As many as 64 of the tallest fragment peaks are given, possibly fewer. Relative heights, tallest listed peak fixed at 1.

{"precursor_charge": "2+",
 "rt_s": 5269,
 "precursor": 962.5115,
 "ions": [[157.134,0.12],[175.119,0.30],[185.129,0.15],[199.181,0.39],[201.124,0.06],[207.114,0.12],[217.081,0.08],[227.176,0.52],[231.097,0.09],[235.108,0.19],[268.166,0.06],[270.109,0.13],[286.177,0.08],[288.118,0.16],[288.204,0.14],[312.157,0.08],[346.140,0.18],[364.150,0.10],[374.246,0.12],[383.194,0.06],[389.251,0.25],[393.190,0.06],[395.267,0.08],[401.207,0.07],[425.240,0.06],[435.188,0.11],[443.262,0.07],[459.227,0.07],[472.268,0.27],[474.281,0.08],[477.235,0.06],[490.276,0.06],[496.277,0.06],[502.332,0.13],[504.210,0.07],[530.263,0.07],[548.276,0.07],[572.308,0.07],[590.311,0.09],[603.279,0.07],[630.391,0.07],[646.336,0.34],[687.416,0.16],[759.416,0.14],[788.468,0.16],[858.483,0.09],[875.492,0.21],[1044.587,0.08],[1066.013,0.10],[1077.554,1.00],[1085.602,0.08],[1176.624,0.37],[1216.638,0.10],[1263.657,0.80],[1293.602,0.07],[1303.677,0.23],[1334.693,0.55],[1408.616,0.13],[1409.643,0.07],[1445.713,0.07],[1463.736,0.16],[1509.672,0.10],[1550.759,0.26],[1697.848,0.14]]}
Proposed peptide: LLFSEASVDSSTGQITLR
Confidence: probable
Calculated monoisotopic mass: 1922.9949 Da
Matched intensity: 68%
Bond coverage: 15 of 17
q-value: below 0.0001
Protein's organism: Paracoccus denitrificans
Measured neutral mass: 1923.008 Da
Order not shown by the fragments: D9-S10
Labelled peaks:
m/z 175.119: y1
m/z 199.181: a2
m/z 207.114: int(FS-CO)
m/z 217.081: int(SE)
m/z 227.176: b2
m/z 235.108: int(FS)
m/z 270.109: int(SEA-H2O)
m/z 288.118: int(SEA)
m/z 288.204: y2
m/z 346.140: int(FSE-H2O)
m/z 364.150: int(FSE)
m/z 374.246: b3
m/z 389.251: y3
m/z 435.188: int(FSEA)
m/z 443.262: b4-H2O
m/z 477.235: int(LFSE)
m/z 502.332: y4
m/z 572.308: b5-H2O
m/z 630.391: y5
m/z 687.416: y6
m/z 788.468: y7
m/z 875.492: y8
m/z 1077.554: y10
m/z 1176.624: y11
m/z 1263.657: y12
m/z 1334.693: y13
m/z 1445.713: y14-H2O
m/z 1463.736: y14
m/z 1550.759: y15
m/z 1697.848: y16

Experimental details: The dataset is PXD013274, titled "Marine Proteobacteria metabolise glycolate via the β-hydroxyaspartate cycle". The sample is from Paracoccus denitrificans PD1222. The sample: strain: PD1222; material: cells; time: mid-exponential phase; extract: SDS lysate, tryptic peptides (SP3). The digest was prepared with trypsin. These spectra were measured on Q Exactive.